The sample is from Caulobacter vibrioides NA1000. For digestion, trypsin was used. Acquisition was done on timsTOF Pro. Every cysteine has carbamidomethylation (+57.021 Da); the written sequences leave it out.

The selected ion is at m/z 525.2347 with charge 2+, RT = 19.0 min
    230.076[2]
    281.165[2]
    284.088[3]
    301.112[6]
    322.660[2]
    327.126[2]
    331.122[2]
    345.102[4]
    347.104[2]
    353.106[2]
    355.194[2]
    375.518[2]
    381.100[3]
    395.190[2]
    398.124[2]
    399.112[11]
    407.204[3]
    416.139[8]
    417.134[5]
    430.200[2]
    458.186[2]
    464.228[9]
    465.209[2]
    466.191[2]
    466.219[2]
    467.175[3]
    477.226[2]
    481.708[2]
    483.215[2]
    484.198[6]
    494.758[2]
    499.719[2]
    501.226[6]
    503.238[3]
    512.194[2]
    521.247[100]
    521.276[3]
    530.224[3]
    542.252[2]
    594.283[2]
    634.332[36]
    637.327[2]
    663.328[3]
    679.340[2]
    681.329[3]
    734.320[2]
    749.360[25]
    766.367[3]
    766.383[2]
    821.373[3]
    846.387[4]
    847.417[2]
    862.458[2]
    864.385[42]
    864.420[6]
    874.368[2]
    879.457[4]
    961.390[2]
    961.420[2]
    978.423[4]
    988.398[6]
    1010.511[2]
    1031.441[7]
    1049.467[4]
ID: ANDDLGGTMR
Conf.: 0.99
Elemental formula: C40H68N14O17S
Mass error: -5.6 ppm
Cleavages seen: 7 of 9
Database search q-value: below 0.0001
Residues whose order the peaks leave open: T8-R10
Peak identities: y3 +TMR (407.204); y4 +G (464.228); y5 +G (521.247); y6 +L (634.332); y7 +D (749.360); y8 +D (864.385); y9 +N (978.423); b3 +AND (301.112); b4 +D (416.139); y5-H2O (503.238); y9-NH3 (961.390); b3-NH3 (284.088); b4-H2O (398.124); b4-NH3 (399.112); b5-NH3 (512.194); prec (1049.467); int. ND (230.076); int. NDD (345.102); int. NDDL (458.186)